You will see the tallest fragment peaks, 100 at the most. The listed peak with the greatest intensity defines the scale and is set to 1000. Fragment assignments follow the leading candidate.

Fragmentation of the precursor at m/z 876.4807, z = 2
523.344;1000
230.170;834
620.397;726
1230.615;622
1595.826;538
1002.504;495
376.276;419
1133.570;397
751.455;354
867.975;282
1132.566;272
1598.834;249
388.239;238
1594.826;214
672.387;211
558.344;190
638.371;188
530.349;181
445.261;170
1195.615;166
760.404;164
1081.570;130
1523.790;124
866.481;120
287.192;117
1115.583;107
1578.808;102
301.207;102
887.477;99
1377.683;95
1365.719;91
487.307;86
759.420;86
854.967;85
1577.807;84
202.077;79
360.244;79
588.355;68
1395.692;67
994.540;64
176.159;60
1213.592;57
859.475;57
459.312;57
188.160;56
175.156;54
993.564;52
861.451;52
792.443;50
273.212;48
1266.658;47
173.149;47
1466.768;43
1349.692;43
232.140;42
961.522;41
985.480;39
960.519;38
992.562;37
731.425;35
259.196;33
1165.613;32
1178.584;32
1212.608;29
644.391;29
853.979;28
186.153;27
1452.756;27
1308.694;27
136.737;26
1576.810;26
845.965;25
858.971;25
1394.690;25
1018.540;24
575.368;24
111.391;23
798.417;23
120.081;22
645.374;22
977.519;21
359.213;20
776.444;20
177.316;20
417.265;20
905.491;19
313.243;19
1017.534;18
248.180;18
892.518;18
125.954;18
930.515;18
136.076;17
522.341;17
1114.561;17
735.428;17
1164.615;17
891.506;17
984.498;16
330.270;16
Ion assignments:
y2: 523.34
intact tag: 230.17
y3: 620.40
y1: 376.28
parent-NH3(2+): 867.98
b10: 1132.57
b2: 388.24
b6: 760.40
b1: 301.21
b3: 487.31
a2: 360.24
b4: 588.36
a3: 459.31
b7: 861.45
y5: 792.44
a1: 273.21
b8 isotope: 961.52
b8: 960.52
y7: 992.56
imm(F): 120.08
b5: 645.37
b9: 1017.53
b10-H2O: 1114.56
y4: 735.43
y9: 1164.62
y6: 891.51
Leading candidate: (+229.16)-ASVTGDTVGDPFK(+229.16)
Reliability: almost certain, 99%
Could also be: nothing close
Modified residues: a TMT 6/10/11-plex tag on the N-terminus and a TMT 6/10/11-plex tag on K13 | Elemental formula: C72[13C]8H128N16[15N]2O25 | Calculated monoisotopic mass: 1750.9507 Da | Error: -2.2 ppm | Explained intensity: 41% | Cleavages seen: 12 of 12 | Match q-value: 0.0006 | Neutral mass: 1750.947 Da

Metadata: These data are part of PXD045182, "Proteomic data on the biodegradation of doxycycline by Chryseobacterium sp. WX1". The specimen is from Chryseobacterium sp. P567. Experimental condition: strain: WX1; material: cells; time: 24 h; medium: doxycycline degradation medium. Enzymatic digestion was performed using trypsin. MS/MS on Orbitrap Exploris 480, fragmentation by HCD.